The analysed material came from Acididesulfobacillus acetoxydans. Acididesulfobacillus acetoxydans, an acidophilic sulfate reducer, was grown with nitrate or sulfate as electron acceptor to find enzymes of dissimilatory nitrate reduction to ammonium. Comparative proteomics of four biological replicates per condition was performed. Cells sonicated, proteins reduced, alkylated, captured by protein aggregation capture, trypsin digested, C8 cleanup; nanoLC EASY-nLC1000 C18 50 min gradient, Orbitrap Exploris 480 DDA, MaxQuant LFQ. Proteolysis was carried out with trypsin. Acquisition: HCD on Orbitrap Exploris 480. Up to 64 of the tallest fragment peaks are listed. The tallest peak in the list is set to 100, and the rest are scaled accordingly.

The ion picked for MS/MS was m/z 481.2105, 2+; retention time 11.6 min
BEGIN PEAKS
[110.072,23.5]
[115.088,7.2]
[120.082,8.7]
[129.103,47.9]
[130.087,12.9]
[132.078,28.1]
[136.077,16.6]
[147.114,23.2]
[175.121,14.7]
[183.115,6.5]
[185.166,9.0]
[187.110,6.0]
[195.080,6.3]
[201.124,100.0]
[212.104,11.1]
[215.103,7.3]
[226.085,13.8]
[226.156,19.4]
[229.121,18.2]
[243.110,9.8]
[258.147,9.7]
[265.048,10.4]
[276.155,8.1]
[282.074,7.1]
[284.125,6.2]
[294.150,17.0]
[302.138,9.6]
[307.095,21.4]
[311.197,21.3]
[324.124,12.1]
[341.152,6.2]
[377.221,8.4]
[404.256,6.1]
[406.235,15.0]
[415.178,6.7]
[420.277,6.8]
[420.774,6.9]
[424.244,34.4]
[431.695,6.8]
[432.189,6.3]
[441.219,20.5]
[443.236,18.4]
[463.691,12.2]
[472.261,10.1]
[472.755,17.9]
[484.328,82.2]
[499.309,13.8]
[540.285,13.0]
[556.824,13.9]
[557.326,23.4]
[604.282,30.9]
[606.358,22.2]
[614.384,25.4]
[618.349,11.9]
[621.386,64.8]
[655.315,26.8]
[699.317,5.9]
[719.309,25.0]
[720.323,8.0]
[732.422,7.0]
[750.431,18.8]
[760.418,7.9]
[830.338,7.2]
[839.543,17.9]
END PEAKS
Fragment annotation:
147.11,y1
294.15,y2
441.22,y3
604.28,y4
719.31,y5
243.11,b2
129.10,y1-H2O
130.09,y1-NH3
377.22,y3-CH4SO
540.29,y4-CH4SO
655.32,y5-CH4SO
830.34,y6-NH3
226.09,b2-NH3
120.08,Imm-F
136.08,Imm-Y
Assignment: NQDYFM[Oxidation]K 0.99
Modified residues: oxidation on M6
Formula: C42H60N10O14S
Monoisotopic mass: 960.4011 Da
Matched intensity: 25%
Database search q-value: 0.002
Protein match: Heme-binding protein A (DEACI_0294, A0A8S0W1P5)
Location: 256-262
Protein's organism: Acididesulfobacillus acetoxydans
Observed mass: 960.406 Da